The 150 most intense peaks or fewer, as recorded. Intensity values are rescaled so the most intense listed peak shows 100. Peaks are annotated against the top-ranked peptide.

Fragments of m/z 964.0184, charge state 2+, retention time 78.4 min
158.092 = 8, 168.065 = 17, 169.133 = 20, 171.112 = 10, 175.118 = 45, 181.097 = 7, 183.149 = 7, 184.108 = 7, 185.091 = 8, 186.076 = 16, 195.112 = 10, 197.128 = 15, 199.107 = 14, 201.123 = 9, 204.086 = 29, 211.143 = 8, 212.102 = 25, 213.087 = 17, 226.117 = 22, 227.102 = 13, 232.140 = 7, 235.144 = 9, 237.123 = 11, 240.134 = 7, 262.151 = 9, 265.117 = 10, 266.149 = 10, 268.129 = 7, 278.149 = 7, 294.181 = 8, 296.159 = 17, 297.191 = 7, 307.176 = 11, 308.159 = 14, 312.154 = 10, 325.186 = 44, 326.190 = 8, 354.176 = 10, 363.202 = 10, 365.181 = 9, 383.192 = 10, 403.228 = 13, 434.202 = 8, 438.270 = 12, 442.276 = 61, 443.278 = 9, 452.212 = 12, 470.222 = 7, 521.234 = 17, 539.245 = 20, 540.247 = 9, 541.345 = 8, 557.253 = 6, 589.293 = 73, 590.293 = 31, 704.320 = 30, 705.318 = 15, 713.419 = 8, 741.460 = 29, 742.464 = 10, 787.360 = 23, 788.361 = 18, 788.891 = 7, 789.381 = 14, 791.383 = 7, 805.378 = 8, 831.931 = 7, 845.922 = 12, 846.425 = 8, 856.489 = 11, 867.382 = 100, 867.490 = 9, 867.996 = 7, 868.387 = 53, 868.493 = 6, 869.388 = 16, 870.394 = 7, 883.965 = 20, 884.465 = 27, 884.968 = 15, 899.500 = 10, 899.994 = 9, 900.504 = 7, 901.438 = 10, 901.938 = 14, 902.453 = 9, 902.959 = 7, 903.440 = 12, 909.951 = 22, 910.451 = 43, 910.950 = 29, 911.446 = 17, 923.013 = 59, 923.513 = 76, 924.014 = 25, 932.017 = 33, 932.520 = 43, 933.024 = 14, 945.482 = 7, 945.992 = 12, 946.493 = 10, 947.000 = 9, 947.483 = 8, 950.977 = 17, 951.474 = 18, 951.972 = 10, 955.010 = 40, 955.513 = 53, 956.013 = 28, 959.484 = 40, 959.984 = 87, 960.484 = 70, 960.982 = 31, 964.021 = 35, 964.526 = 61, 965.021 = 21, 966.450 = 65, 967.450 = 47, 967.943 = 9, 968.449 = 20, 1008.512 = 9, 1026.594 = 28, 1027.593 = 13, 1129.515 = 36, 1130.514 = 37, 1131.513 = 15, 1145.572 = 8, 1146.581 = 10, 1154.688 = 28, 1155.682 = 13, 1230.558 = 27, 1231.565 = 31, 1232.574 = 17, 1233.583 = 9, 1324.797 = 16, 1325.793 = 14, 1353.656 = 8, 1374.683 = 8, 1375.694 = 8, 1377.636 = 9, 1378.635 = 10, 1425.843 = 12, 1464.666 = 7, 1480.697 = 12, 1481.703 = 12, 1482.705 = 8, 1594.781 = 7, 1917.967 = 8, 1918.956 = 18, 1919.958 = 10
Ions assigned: 175.12 y1 +R, 232.14 y2 +G, 442.28 y4 +PI, 541.35 y5 +V, 741.46 y7 +SL, 856.49 y8 +D, 1026.59 y10 +AV, 1154.69 y11 +K, 1324.80 y13 +GI, 1425.84 y14 +T, 713.42 y14(2+), 899.50 y17(2+) +PM[Oxidation]Q, 227.10 b2 +EP, 901.44 b8, 158.09 y1-NH3, 539.25 b5-CH4SO, 199.11 a2, 932.02 precursor-CH4SO(2+), 955.01 precursor-H2O(2+), 955.51 precursor-NH3(2+), 964.02 precursor(2+), 443.28 y4 isotope, 540.25 b5-CH4SO isotope, 742.46 y7 isotope, 899.99 y17(2+) isotope, 932.52 precursor-CH4SO(2+) isotope, 933.02 precursor-CH4SO(2+) 2nd isotope, 956.01 precursor-NH3(2+) isotope, 964.53 precursor(2+) isotope, 965.02 precursor(2+) 2nd isotope, 1027.59 y10 isotope, 1155.68 y11 isotope, 1325.79 y13 isotope
Leading candidate: EPM[Oxidation]QTGIKAVDSLVPIGR - near certain
Mods: oxidation on M3; Molecular formula: C83H143N23O27S; Precursor mass error: -1.1 ppm; Intensity explained: 25%; Neutral mass: 1926.022 Da

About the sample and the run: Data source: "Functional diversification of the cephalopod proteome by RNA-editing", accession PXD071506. Organisms in this study: Homo sapiens and Doryteuthis pealeii. The protease used was trypsin. Data were collected with HCD fragmentation on Orbitrap Exploris 480.